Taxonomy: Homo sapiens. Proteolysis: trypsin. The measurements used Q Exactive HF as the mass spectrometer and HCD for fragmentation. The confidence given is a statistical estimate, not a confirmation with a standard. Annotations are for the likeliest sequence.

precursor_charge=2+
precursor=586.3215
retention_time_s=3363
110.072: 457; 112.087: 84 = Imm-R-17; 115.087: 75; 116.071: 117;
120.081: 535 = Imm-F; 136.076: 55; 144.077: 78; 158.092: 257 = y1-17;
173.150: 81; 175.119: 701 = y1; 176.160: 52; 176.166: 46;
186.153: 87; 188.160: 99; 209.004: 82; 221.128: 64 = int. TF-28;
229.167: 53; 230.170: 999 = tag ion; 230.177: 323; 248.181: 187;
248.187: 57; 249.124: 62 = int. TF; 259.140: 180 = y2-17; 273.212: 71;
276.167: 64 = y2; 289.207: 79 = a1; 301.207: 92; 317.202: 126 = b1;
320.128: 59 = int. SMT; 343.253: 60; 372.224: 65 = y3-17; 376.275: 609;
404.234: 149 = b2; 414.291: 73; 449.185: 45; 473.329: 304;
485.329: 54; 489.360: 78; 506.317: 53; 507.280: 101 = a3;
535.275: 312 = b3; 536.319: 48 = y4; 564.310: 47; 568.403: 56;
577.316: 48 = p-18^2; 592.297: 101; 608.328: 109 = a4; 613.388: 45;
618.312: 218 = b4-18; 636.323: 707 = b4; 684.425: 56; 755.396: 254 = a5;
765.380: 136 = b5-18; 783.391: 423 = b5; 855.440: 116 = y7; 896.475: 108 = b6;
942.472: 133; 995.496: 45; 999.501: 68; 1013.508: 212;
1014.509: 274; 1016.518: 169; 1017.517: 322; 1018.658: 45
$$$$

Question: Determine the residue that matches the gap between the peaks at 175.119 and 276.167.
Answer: The gap comes to 101.048. The residue that fits is threonine (T), residue mass 101.048.

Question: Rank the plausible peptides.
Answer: (+229.16)-SSMTFLTR
Estimated confidence: very strong
Also possible: n/a

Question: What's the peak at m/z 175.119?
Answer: Ion y1 is the peak at m/z 175.119: the last residue (R), charge 1+.

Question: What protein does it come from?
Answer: RNA-splicing ligase RtcB homolog (RTCB, Q9Y3I0), residues 322 to 329.

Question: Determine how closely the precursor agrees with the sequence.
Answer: The calculated m/z is 586.3208, so the error is +1.2 ppm.

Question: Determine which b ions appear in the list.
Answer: b1, b2, b3, b4, b5 and b6.